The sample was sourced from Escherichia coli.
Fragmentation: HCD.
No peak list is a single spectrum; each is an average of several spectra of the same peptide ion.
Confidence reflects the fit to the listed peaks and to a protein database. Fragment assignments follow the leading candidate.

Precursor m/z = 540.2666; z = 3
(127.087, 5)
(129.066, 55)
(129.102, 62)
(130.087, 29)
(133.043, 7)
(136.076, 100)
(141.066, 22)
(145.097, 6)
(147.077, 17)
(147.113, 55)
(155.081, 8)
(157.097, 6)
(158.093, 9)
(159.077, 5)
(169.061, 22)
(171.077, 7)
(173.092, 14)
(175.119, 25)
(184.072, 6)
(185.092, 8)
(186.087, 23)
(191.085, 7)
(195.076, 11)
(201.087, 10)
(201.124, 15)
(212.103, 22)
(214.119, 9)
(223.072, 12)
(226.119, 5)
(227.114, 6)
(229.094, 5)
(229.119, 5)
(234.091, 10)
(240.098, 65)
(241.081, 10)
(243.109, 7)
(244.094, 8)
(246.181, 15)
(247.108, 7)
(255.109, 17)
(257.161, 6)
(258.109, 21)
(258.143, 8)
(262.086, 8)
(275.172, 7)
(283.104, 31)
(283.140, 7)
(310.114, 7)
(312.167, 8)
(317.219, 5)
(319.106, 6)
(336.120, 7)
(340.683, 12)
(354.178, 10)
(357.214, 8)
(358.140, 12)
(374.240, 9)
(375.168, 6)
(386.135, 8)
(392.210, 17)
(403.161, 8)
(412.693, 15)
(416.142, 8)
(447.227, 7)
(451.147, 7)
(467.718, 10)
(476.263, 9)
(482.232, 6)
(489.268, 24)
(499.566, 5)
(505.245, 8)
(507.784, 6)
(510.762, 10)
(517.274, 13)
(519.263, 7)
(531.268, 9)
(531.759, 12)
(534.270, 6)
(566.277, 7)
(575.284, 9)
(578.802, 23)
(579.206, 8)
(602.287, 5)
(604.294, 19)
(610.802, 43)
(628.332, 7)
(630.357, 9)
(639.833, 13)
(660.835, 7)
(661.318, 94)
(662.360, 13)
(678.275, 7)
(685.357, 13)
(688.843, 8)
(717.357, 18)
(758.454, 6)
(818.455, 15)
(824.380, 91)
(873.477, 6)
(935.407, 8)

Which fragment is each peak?
147.113 y1 +K, 275.172 y2 +Q, 517.274 y4 +NQ, 630.357 y5 +I, 758.454 y6 +K, 873.477 y7 +D, 510.762 y8^2+ +M(+15.99), 575.284 y9^2+ +E, 610.802 y10^2+ +A, 688.843 y12^2+ +GV, 717.357 y13^2+ +G, 186.087 b2 +AN, 243.109 b3 +G, 129.102 y1-18, 130.087 y1-17, 257.161 y2-18, 258.143 y2-17, 566.277 y9-18^2+, 578.802 y10-64^2+, 602.287 y10-17^2+, 685.357 y13-64^2+, 169.061 b2-17, 283.104 b4-17, 158.093 a2, 214.119 int(GGV), 229.094 int(NGG), 357.214 int(DKI)

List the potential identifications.
ANGGVAEM(+15.99)DKINQQK - firm, 99%

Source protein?
Phosphoserine aminotransferase (serC, P23721), residues 258 to 272.

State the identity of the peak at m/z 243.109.
m/z 243.109: b3, the first 3 residues (ANG), charge 1+.

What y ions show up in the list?
y1, y2, y4, y5, y6, y7, y8, y9, y10, y12 and y13.

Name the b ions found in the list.
b2 and b3.